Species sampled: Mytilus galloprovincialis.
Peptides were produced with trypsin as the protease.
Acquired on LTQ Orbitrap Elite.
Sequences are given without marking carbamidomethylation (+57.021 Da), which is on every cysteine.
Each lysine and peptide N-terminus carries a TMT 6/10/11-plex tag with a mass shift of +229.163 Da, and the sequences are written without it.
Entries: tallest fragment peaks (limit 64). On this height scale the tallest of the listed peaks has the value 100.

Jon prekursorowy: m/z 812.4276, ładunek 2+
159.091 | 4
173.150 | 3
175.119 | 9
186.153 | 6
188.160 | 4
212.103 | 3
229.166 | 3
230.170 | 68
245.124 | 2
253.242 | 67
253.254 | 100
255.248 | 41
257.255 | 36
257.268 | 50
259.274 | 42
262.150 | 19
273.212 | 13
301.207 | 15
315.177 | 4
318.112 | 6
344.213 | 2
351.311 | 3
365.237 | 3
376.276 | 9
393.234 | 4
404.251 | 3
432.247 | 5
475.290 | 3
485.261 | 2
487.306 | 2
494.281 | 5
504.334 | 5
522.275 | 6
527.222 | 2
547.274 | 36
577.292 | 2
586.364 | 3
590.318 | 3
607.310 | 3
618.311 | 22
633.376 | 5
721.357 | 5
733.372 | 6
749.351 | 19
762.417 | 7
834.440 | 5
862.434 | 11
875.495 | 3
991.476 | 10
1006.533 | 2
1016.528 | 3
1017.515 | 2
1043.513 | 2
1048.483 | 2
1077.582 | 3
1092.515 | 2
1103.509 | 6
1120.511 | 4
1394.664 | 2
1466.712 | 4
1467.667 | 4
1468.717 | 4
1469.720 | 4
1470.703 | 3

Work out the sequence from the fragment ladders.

Neutral mass 1622.841 Da (precursor m/z 812.4276, 2+).

y ions, from the C-terminus, starting at water plus a proton (19.018):
y1 376.276: +357.258 = K(+229.16)
y2 504.334: +128.058 = Q
y3 633.376: +129.042 = E
y4 762.417: +129.041 = E
y5 875.495: +113.078 = L/I
y6 1006.533: +131.038 = M
y7 1077.582: +71.049 = A
Subtract the last y ion from the whole peptide (MH+): 546.27 = a gap that fits M + W, after taking off the terminal +229.16 (order open)

b fragments, read from the N-terminus, starting with one proton (1.007):
b1 301.207: +300.200 = A with the terminal +229.16
b2 432.247: +131.040 = M
b3 547.274: +115.027 = D
b4 618.311: +71.037 = A
b5 749.351: +131.040 = M
b6 862.434: +113.083 = L/I
b7 991.476: +129.042 = E
b8 1120.511: +129.035 = E
Gap from the last b ion to MH+ - H2O: 485.33 = a gap that fits K(+229.16) + Q (order open)

Calculated mass 1622.841 Da; matched peptide AMDAMLEEQK. The steps do not tell L from I, so the letters chosen there are not shown by the ladders.

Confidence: 99%
Marked peaks: 230.17 -> whole tag; 547.27 -> b3; 618.31 -> b4; 749.35 -> b5; 301.21 -> b1; 273.21 -> a1; 862.43 -> b6; 991.48 -> b7; 376.28 -> y1; 762.42 -> y4; 318.11 -> int(MDA); 504.33 -> y2; 633.38 -> y3; 834.44 -> a6; 721.36 -> a5; 432.25 -> b2; 1120.51 -> b8; 1077.58 -> y7; 875.50 -> y5; 590.32 -> a4; 404.25 -> a2; 1006.53 -> y6; 487.31 -> y2-NH3